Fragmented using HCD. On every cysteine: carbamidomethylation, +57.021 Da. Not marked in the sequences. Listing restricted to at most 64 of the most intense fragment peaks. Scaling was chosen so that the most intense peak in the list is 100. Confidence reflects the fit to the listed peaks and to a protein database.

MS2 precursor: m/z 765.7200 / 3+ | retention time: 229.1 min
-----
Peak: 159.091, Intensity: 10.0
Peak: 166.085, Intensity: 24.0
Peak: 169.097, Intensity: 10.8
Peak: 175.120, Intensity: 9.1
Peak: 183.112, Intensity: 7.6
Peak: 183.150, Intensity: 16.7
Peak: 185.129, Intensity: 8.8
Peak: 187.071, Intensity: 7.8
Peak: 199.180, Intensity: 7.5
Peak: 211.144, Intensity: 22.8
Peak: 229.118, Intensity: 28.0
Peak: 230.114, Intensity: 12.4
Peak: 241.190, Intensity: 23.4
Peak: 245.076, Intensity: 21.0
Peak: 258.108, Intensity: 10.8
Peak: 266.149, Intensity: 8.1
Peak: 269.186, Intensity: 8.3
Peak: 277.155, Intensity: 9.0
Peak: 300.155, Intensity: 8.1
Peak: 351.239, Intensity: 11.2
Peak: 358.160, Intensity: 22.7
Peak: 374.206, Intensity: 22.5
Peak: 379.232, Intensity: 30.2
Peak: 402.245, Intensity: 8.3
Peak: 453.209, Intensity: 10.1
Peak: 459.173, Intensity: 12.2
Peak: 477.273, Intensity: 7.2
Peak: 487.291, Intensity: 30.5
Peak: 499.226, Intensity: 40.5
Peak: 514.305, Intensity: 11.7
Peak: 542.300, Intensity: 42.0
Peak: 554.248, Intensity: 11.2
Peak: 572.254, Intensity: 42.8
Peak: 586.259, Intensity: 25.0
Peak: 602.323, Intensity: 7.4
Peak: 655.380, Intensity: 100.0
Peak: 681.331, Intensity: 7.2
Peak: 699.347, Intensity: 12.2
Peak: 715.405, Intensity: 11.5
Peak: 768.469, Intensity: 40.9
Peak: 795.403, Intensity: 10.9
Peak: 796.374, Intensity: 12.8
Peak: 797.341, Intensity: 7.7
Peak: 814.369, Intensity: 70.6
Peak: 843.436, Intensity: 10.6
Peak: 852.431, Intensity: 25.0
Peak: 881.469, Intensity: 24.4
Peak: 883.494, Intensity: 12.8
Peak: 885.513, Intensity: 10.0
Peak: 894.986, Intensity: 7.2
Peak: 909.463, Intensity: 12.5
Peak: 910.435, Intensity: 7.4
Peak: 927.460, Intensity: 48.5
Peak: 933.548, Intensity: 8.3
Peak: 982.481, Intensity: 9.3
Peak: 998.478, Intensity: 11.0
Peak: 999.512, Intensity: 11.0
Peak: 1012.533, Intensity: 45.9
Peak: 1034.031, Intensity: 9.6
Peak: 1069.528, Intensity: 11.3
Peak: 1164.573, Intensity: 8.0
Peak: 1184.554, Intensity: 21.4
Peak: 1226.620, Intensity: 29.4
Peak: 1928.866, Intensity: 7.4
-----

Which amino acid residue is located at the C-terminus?
N, that is, asparagine.

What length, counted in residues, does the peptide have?
Peptide length = 21 residues.

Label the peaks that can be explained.
* 499.226 = y4
* 586.259 = y5
* 699.347 = y6
* 814.369 = y7
* 927.460 = y8
* 998.478 = y9
* 1069.528 = y10
* 1184.554 = y11
* 169.097 = b2
* 266.149 = b3
* 379.232 = b4
* 542.300 = b5
* 655.380 = b6
* 768.469 = b7
* 883.494 = b8
* 1012.533 = b9
* 1226.620 = b11
* 681.331 = y6-18
* 797.341 = y7-17
* 910.435 = y8-17
* 351.239 = a4
* 514.305 = a5
* 183.150 = internal PI-28
* 185.129 = internal AL
* 187.071 = internal DA
* 211.144 = internal PI
* 229.118 = internal LD
* 230.114 = internal TQ
* 245.076 = internal DE
* 258.108 = internal DAA
* 277.155 = internal IY
* 300.155 = internal ALD
* 358.160 = internal LDE
* 374.206 = internal PIY
* 453.209 = internal DLSH
* 459.173 = internal DEVD
* 487.291 = internal PIYI
* 715.405 = internal PIYILD

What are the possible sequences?
PAPIYILDEVDAALDLSHTQN
Match confidence: confident

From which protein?
Structural maintenance of chromosomes protein 2 (SMC2, O95347), residues 1106 to 1126.

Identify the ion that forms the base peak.
The ion b6 gives the peak at m/z 655.380; it corresponds to the first 6 residues (PAPIYI), charge 1+.

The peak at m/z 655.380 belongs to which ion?
That peak, m/z 655.380, is b6: the first 6 residues (PAPIYI), charge 1+.